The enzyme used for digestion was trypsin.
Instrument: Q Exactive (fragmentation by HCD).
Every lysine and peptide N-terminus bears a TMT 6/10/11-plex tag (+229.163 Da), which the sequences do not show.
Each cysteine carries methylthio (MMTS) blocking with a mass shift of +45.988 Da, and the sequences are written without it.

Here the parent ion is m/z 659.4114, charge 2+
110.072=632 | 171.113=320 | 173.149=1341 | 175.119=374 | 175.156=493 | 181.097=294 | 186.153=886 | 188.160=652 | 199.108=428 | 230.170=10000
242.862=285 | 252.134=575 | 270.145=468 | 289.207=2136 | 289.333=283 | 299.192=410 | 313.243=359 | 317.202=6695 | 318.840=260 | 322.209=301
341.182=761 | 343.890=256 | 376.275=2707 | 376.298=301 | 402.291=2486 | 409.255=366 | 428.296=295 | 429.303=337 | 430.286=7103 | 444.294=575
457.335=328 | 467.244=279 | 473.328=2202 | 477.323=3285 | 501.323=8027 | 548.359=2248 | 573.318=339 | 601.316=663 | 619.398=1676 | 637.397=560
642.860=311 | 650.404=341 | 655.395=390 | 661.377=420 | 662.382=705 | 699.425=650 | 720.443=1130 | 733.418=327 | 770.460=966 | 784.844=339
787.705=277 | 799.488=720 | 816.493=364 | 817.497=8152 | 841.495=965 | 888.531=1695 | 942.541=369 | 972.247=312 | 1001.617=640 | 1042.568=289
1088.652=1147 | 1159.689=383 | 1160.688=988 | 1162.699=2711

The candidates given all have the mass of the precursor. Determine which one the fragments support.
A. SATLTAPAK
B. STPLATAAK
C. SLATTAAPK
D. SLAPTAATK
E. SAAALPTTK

Select D (SLAPTAATK). Looking at matched b and y ions, we get 5 for A, 7 for B, 10 for C, 16 for D and 7 for E.

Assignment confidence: secure, 99%
Labelled peaks:
mz,ion
230.170,cleaved tag
817.497,y6
501.323,b3
430.286,b2
317.202,b1
477.323,y2
376.275,y1
402.291,a2
548.359,y3
473.328,a3
289.207,a1
888.531,y7
619.398,y4
720.443,y5
770.460,b6
841.495,b7
341.182,internal-APTA
799.488,y6-H2O
699.425,b5
1001.617,y8
252.134,internal-APT-H2O
270.145,internal-APT
199.108,internal-PT
942.541,b8
409.255,y6++
650.404,p-H2O++
171.113,internal-PT-CO
181.097,internal-PT-H2O